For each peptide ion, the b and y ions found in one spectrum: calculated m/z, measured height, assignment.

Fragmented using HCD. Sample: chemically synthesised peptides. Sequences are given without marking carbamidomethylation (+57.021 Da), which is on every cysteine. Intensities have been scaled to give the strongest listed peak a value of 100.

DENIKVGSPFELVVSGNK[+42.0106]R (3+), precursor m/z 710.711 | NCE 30
175.12 5 y1
245.08 8 b2
345.22 1 y2
351.70 3 y6++
359.12 13 b3
459.27 5 y3
470.74 5 b9++
472.20 11 b4
516.29 51 y4
544.27 5 b10++
600.30 7 b5
603.32 77 y5
608.80 28 b11++
665.34 14 b12++
699.37 9 b6
702.39 100 y6
714.87 3 b13++
756.39 2 b7
801.46 29 y7
829.96 1 y15++
843.42 11 b8
914.54 8 y8
1043.58 3 y9
1087.54 5 b10
1216.58 28 b11
1329.67 10 b12
1428.74 1 b13

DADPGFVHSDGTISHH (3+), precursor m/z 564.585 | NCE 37
156.08 100 y1
187.07 37 b2
293.14 5 y2
302.10 11 b3
380.17 7 y3
427.19 2 y8++
493.25 3 y4
495.72 10 y9++
545.26 3 y10++
618.79 3 y11++
647.30 5 y12++
651.32 7 y6
695.83 10 y13++
766.35 5 y7
853.38 14 y8
990.44 8 y9
1089.51 2 y10
1236.58 2 y11

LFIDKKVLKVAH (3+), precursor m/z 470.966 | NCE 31
156.08 100 y1
227.11 38 y2
227.64 2 y4++
261.16 12 b2
284.18 11 y5++
326.18 26 y3
333.72 7 y6++
397.77 19 y7++
422.77 4 b7++
454.28 34 y4
461.81 82 y8++
489.27 2 b4
543.36 5 b9++
567.36 32 y5
592.89 31 b10++
628.41 5 b11++
666.43 26 y6
745.46 4 b6
794.52 28 y7
844.53 2 b7
922.62 9 y8

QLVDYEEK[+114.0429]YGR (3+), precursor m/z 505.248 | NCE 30
175.12 9 y1
198.11 2 y3++
232.14 41 y2
242.15 8 b2
319.17 14 y4++
341.22 3 b3
383.70 4 y5++
395.20 100 y3
448.22 5 y6++
456.25 3 b4
529.75 28 y7++
587.26 21 y8++
619.31 3 b5
636.80 12 y9++
637.34 44 y4
748.35 8 b6
766.38 56 y5
895.43 30 y6
1058.49 8 y7
1173.52 7 y8

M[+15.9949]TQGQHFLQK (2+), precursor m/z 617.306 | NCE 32
147.11 80 y1
249.09 38 b2
275.17 30 y2
377.15 23 b3
388.26 40 y3
493.26 19 y8++
535.32 42 y4
543.79 24 y9++
672.38 49 y5
699.29 20 b6
846.36 23 b7
857.46 100 y7
959.44 36 b8
985.52 23 y8
1086.57 20 y9
1087.50 22 b9